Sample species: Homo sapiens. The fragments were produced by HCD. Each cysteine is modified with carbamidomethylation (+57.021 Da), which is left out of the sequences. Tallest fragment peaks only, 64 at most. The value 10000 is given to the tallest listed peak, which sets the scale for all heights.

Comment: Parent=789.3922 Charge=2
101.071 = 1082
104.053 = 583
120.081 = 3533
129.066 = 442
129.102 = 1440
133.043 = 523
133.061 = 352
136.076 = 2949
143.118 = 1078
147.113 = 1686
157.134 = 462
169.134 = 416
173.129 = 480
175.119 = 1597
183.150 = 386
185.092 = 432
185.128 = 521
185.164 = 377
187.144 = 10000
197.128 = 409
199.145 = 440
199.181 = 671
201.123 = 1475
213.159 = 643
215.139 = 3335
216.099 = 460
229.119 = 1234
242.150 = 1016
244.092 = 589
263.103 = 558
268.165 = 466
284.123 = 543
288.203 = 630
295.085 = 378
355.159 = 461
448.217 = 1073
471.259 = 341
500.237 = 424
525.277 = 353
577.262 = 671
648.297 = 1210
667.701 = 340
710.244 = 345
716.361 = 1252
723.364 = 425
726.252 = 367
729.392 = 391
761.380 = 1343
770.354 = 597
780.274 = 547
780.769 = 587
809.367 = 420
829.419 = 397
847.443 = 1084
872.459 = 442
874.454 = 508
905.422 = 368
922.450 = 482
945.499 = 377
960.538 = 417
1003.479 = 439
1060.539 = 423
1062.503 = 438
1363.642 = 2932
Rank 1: TISDTDALLAEWDK [very high, 99%]
PTMs: none
Error: +4.9 ppm
Explained intensity: 47%
Protein's organism: Homo sapiens
Precursor neutral mass: 1576.770 Da
Order not shown by the fragments: T1-I2, S3-T5, W12-D13
Peak assignments:
101.071 = 1082 unknown
104.053 = 583 unknown
120.081 = 3533 unknown
129.066 = 442 unknown
129.102 = 1440 y1-H2O
133.043 = 523 unknown
133.061 = 352 unknown
136.076 = 2949 unknown
143.118 = 1078 unknown
147.113 = 1686 y1
157.134 = 462 internal AL-CO
169.134 = 416 unknown
173.129 = 480 internal IS-CO
175.119 = 1597 unknown
183.150 = 386 unknown
185.092 = 432 unknown
185.128 = 521 internal AL
185.164 = 377 unknown
187.144 = 10000 a2
197.128 = 409 b2-H2O
199.145 = 440 unknown
199.181 = 671 unknown
201.123 = 1475 internal IS
213.159 = 643 unknown
215.139 = 3335 b2
216.099 = 460 unknown
229.119 = 1234 unknown
242.150 = 1016 unknown
244.092 = 589 unknown
263.103 = 558 unknown
268.165 = 466 unknown
284.123 = 543 unknown
288.203 = 630 unknown
295.085 = 378 unknown
355.159 = 461 unknown
448.217 = 1073 y3
471.259 = 341 unknown
500.237 = 424 b5-H2O
525.277 = 353 unknown
577.262 = 671 y4
648.297 = 1210 y5
667.701 = 340 unknown
710.244 = 345 unknown
716.361 = 1252 unknown
723.364 = 425 unknown
726.252 = 367 unknown
729.392 = 391 unknown
761.380 = 1343 y6
770.354 = 597 unknown
780.274 = 547 unknown
780.769 = 587 unknown
809.367 = 420 unknown
829.419 = 397 unknown
847.443 = 1084 unknown
872.459 = 442 unknown
874.454 = 508 y7
905.422 = 368 unknown
922.450 = 482 unknown
945.499 = 377 y8
960.538 = 417 unknown
1003.479 = 439 unknown
1060.539 = 423 y9
1062.503 = 438 unknown
1363.642 = 2932 y12